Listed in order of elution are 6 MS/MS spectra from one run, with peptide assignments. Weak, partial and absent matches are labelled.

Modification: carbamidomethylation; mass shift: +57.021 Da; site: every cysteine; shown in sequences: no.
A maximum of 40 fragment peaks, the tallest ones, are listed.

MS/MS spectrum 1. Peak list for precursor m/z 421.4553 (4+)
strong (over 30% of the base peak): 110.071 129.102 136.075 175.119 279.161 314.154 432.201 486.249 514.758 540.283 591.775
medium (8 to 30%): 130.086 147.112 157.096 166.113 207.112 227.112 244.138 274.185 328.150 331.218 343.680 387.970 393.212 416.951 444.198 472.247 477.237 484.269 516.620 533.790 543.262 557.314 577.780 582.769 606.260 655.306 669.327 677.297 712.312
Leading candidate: SRMGPS(-18.01)GGEGVEPERR
Conf.: 0.90
Other possibilities: none
Fragment annotation: int. GV-28 (129.10), int. GV (157.10), y2^2 (166.11), y1 (175.12), b2-17 (227.11), b2 (244.14), y4^2 (279.16), b7^2 (328.15), y2 (331.22), y5^2 (343.68), y6^2 (393.21), precursor-18^4 (416.95), b4 (432.20), y8-18^2 (477.24), y8^2 (486.25), y9^2 (514.76), y4-17 (540.28), y10^2 (543.26), y4 (557.31), y11^2 (577.78), b7 (655.31), y5-17 (669.33), b8 (712.31)

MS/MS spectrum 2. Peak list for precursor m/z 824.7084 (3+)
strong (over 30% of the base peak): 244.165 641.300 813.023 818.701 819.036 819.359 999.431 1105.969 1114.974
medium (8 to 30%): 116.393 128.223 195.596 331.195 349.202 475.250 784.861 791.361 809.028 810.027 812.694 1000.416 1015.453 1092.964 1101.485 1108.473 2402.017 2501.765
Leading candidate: TRWLHSGRGDDASEEGQN(+0.98)GSSPK
Conf.: 0.60
Other possibilities: other 0.40
Fragment annotation: y2 (244.17), y3 (331.20), y5 (475.25), b11^2 (641.30), b14^2 (784.86), precursor-18^3 (818.70), precursor-17^3 (819.04), b18^2 (999.43), b21-18^2 (1105.97), b21^2 (1114.97)

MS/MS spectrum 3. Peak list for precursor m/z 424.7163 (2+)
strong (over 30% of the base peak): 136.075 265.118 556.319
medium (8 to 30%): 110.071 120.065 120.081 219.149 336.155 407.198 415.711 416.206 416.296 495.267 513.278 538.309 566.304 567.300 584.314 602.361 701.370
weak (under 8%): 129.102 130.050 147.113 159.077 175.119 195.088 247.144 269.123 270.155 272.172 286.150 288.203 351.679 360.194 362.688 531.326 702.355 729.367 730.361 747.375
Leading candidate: ERLNAYT(-18.01)
Conf.: 0.85
Other possibilities: other 0.15
Fragment annotation: imm Y (136.08), y2 (265.12), b2-17 (269.12), b2 (286.15), y3 (336.16), y6-17^2 (351.68), y6^2 (360.19), precursor-18^2 (415.71), precursor-17^2 (416.21), b4-18 (495.27), b4 (513.28), a5 (556.32), b5-18 (566.30), b5 (584.31), y6-18 (701.37), y6-17 (702.36), b6-18 (729.37), b6 (747.38)

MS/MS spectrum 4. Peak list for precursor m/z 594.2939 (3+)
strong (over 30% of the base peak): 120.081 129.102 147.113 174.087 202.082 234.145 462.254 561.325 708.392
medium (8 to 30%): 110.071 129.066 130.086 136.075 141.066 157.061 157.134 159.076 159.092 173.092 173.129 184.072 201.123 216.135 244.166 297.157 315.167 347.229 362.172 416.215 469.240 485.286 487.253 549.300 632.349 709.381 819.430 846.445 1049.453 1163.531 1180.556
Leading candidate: NSLTALDDNQFVDISK at M+1
Conf.: 0.80
Other possibilities: NSLTALDDN(+0.98)QFVDISK 0.05
Fragment annotation, assuming the first: imm F (120.08), y1-18 (129.10), y1-17 (130.09), y1 (147.11), int. TA (173.09), int. SL-28 (173.13), a2 (174.09), b2-18 (184.07), int. SL (201.12), b2 (202.08), y2-18 (216.14), y2 (234.15), b3-18 (297.16), b3 (315.17), y3 (347.23), int. FVD (362.17), b4 (416.22), y4 (462.25), b5-18 (469.24), b5 (487.25), y5 (561.33), y6 (708.39), y7-17 (819.43), y10-17 (1163.53), y10 (1180.56)

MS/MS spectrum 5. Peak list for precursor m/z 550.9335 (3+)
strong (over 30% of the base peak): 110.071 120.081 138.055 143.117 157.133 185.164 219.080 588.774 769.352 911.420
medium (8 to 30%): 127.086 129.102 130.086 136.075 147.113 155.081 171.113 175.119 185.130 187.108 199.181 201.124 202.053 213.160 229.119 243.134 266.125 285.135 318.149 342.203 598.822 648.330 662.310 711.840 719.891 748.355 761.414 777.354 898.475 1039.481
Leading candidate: IDVFHQYSGREGDK
Conf.: 0.99
Other possibilities: none
Fragment annotation: imm H (110.07), imm F (120.08), y1-18 (129.10), y1-17 (130.09), imm Y (136.08), y1 (147.11), a2 (201.12), b2 (229.12), y10^2 (588.77), y11^2 (662.31), y12^2 (711.84), y7 (748.36), y13^2 (769.35), y8 (911.42), y9 (1039.48)

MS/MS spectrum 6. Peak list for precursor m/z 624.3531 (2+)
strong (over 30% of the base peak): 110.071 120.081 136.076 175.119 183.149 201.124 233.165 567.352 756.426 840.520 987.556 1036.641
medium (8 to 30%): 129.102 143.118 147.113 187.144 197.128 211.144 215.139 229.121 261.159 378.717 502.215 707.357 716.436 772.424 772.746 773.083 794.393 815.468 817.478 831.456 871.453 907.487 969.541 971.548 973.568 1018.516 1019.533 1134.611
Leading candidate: ILRH(+15.99)GHISGNK
Conf.: 0.10
Other possibilities: ILRHGH(+15.99)ISGNK 0.10; LFPVAM(+15.99)RLER 0.05; other 0.75
Fragment annotation, assuming the first: imm H (110.07), y1-18 (129.10), y1 (147.11), y2 (261.16), b9-18 (969.54), b9 (987.56), y10 (1134.61)

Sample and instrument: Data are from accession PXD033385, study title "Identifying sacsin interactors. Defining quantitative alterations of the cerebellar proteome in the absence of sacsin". Species in the dataset: Homo sapiens and Mus musculus. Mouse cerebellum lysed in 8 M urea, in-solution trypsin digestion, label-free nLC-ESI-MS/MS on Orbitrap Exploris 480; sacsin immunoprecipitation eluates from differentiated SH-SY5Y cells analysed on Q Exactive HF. Conditions of this sample: strain: C57BL/6; material: cerebellum; genotype: wild type; extract: whole tissue lysate (8 M urea); method: Orbitrap Exploris 480. Enzyme used for proteolysis: trypsin. The method of fragmentation was HCD.